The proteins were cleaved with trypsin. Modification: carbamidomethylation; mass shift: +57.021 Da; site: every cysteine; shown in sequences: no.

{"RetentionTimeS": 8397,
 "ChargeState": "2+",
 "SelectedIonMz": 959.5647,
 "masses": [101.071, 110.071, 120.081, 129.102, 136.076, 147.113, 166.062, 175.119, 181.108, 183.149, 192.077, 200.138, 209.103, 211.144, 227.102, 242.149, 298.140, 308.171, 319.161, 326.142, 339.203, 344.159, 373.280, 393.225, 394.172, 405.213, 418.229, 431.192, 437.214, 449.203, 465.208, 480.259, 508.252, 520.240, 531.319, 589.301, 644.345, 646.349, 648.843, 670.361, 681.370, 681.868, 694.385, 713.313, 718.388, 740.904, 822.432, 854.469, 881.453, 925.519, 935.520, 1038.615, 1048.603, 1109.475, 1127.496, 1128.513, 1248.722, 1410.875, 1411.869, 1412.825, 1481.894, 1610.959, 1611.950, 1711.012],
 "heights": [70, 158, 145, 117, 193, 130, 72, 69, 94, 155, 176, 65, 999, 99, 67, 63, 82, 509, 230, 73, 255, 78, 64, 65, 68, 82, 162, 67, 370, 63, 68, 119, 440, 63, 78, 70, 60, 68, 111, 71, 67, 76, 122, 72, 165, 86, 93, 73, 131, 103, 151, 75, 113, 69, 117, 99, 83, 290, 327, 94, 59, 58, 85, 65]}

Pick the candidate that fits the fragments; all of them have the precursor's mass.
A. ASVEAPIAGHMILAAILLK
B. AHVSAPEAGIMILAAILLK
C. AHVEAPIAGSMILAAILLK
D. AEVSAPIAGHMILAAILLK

The answer is C. Looking at matched b and y ions, we get 4 for A, 7 for B, 11 for C and 4 for D.

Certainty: near certain
Peak labels: {"Imm-H": 110.071, "y1-H2O+": 129.102, "y1+": 147.113, "a2+": 181.108, "internal PI-CO": 183.149, "b2+": 209.103, "internal PI": 211.144, "internal IAG": 242.149, "internal EAP": 298.140, "b3+": 308.171, "internal PIAG": 339.203, "y3+": 373.280, "b4+": 437.214, "a5+": 480.259, "b5+": 508.252, "b12++": 589.301, "b14++": 681.370, "b14++ iso1": 681.868, "b7+": 718.388, "y14+": 1410.875, "y14+ iso1": 1411.869, "y16+": 1610.959, "y16+ iso1": 1611.950}